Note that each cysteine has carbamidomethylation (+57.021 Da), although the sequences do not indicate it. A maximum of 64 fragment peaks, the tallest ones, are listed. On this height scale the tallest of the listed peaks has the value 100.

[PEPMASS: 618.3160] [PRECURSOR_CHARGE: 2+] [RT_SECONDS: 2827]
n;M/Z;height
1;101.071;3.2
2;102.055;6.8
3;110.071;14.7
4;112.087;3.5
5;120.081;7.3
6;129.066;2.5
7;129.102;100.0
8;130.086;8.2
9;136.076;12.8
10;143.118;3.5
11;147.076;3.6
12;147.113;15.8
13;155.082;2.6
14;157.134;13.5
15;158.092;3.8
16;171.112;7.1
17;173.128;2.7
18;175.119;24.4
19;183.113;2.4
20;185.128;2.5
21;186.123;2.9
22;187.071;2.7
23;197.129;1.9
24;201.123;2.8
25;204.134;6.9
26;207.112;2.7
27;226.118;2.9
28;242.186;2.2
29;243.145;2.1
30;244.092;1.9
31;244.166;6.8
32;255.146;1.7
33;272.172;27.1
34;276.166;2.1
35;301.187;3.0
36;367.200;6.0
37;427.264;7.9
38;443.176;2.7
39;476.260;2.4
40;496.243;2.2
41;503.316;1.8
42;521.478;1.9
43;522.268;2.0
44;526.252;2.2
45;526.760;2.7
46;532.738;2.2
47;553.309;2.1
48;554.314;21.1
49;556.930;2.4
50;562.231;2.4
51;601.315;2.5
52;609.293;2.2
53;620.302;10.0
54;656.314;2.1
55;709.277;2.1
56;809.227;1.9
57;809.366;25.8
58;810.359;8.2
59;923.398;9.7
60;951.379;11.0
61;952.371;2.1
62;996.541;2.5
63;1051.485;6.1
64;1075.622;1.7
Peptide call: ALKNPSEEYGK
Match probability: 99%
Alternative assignments: none
Mods: none | Formula: C54H86N14O19 | Calculated mass: 1234.6194 Da | Precursor error: -1.6 ppm | Intensity explained: 50% | Bond coverage: 7 of 10 | Protein's organism: Homo sapiens
Fragment annotation:
129.10	y1-H2O
809.37	y7
147.11	y1
157.13	a2
136.08	immonium Y
923.40	y8
130.09	y1-NH3
427.26	b4
204.13	y2
102.06	immonium E
1051.49	y9
367.20	y3
186.12	y2-H2O
443.18	int(PSEE)
185.13	b2
496.24	y4
526.25	y9++

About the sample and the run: Sample organism: Homo sapiens. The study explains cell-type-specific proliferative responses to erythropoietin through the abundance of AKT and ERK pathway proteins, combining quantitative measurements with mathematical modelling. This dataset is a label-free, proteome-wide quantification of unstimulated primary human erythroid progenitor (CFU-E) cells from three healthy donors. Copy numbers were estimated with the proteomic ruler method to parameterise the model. The sample: strain: primary erythroid progenitor (CFU-E) cells; material: whole cell lysate; clinical group: healthy donor; treatment: unstimulated, growth factor deprived; method: label-free LC-MS/MS, Q Exactive. Cleaved with trypsin. Fragmentation: HCD.